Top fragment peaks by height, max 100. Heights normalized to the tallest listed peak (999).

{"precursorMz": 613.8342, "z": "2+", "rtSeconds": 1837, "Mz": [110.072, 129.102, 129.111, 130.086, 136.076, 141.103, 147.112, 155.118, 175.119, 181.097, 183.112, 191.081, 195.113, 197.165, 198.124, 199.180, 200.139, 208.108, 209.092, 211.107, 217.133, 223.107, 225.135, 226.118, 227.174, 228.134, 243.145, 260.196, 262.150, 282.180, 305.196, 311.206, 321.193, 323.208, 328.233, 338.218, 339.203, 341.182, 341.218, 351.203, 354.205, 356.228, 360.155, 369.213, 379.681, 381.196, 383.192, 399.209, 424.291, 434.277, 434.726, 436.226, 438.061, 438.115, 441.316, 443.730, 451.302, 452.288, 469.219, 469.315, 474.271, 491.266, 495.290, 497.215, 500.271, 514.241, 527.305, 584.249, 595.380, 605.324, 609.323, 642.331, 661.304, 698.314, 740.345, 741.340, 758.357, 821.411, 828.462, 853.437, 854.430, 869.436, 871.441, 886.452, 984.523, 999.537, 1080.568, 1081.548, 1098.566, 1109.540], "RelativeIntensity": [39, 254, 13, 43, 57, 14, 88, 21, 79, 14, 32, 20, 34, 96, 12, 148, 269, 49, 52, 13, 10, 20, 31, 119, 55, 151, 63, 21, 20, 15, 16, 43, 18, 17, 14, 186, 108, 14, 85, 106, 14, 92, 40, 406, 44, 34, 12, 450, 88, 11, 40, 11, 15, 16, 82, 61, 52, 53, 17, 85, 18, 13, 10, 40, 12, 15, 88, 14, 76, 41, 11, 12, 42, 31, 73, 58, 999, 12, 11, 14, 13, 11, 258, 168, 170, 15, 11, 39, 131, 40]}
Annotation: y1 +R 175.119 | y2 +S 262.150 | y3 +H 399.209 | y4 +D 514.241 | y5 +F 661.304 | y6 +P 758.357 | y6(2+) 379.681 | y7 +L 871.441 | y7(2+) 436.226 | y8 +I 984.523 | y9 +N 1098.566 | b2 +KN 243.145 | b3 +I 356.228 | b4 +L 469.315 | b7 +PFD 828.462 | y3-H2O 381.196 | y4-NH3 497.215 | y6-H2O 740.345 | y7-H2O 853.437 | y9-H2O 1080.568 | y9-NH3 1081.548 | b2-H2O 225.135 | b2-NH3 226.118 | b3-H2O 338.218 | b3-NH3 339.203 | b4-H2O 451.302 | b4-NH3 452.288 | a3 328.233 | a4 441.316 | parent-NH3(2+) 605.324 | int IL-CO 199.180 | int NI-CO 200.139 | int IL 227.174 | int NI 228.134 | int NIL 341.218 | int PFD 360.155 | int PFDHS 584.249 | imm(H) 110.072
Best match: KNILPFDHSR (prob. 99%)
Formula: C55H87N17O15 | Monoisotopic mass: 1225.6568 Da | Precursor error: -2.4 ppm | Intensity explained: 64% | Bonds covered: 9 of 9 | Protein: Tyrosine-protein phosphatase non-receptor type 6 (PTPN6, P29350) | Species: Homo sapiens | Observed mass: 1225.654 Da | Residues whose order the peaks leave open: none

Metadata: Organism: Homo sapiens. The technique used to fragment the peptides was HCD.